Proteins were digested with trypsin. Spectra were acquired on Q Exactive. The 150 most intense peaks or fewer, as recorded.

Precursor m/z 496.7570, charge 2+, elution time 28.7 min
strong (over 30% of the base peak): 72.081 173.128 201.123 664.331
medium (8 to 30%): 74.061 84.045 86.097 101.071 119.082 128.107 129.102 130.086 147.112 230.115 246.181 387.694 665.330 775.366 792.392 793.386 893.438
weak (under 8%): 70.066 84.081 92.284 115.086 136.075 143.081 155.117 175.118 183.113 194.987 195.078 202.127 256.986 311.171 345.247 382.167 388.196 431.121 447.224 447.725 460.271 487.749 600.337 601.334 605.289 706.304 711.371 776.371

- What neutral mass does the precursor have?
  991.499 Da = 2 × (m/z − 1.00728).

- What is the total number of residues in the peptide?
  Length: 9 residues.

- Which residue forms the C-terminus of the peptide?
  Residue: lysine (K).

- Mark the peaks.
  72.081 Imm-V
74.061 Imm-T
84.045 Imm-Q-NH3
84.081 Imm-K-NH3
101.071 Imm-Q
129.102 y1-H2O
130.086 y1-NH3
147.112 y1
173.128 a2
183.113 b2-H2O
201.123 b2
202.127 b2 M+1
230.115 int TQ
246.181 y2
311.171 b3-H2O
345.247 y3
387.694 y7-H2O 2+
388.196 y7-H2O 2+ M+1
447.224 y8 2+
447.725 y8 2+ M+1
460.271 y4
487.749 precursor-H2O 2+
600.337 y6-CH4SO
664.331 y6
665.330 y6 M+1
775.366 y7-NH3
776.371 y7-NH3 M+1
792.392 y7
893.438 y8

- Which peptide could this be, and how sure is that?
  1. VTQGM(+15.99)DVVK | confident